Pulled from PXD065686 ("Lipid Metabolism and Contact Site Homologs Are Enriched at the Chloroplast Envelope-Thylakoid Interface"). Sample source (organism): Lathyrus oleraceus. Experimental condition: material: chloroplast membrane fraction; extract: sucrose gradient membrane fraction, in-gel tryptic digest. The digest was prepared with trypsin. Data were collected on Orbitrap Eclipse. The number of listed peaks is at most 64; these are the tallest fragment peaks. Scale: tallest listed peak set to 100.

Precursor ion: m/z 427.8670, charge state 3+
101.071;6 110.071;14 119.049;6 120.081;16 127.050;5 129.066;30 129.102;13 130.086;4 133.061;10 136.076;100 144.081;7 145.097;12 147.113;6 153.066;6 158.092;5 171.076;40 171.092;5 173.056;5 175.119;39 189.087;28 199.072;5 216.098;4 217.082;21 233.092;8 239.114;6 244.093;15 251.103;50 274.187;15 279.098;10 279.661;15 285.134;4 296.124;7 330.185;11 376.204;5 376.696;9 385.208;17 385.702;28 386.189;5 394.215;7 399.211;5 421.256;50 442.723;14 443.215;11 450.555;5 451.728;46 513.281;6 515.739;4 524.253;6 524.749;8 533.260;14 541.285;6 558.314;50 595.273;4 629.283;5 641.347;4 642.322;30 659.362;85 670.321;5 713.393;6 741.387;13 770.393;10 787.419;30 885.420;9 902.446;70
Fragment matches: 175.119 (y1 +R); 274.187 (y2 +V); 421.256 (y3 +F); 558.314 (y4 +H); 279.661 (y4(2+)); 659.362 (y5 +T); 330.185 (y5(2+)); 787.419 (y6 +Q); 394.215 (y6(2+)); 902.446 (y7 +N(deam)); 451.728 (y7(2+)); 533.260 (y8(2+) +Y); 217.082 (b2 +TD); 158.092 (y1-NH3); 541.285 (y4-NH3); 641.347 (y5-H2O); 770.393 (y6-NH3); 385.208 (y6-H2O(2+)); 385.702 (y6-NH3(2+)); 885.420 (y7-NH3); 442.723 (y7-H2O(2+)); 443.215 (y7-NH3(2+)); 524.253 (y8-H2O(2+)); 524.749 (y8-NH3(2+)); 199.072 (b2-H2O); 189.087 (a2); 216.098 (int N(deam)Q-CO); 239.114 (int TH); 244.093 (int N(deam)Q); 251.103 (int DY-CO); 279.098 (int DY); 285.134 (int HF); 101.071 (imm. Q); 110.071 (imm. H); 120.081 (imm. F); 136.076 (imm. Y)
Best candidate: TDYN(deam)QTHFVR (prob. 99%)
PTMs: deamidation on N4; Precursor mass error: +0.5 ppm; Bond coverage: 8 of 9; Observed mass: 1280.579 Da; Order not shown by the fragments: T1-D2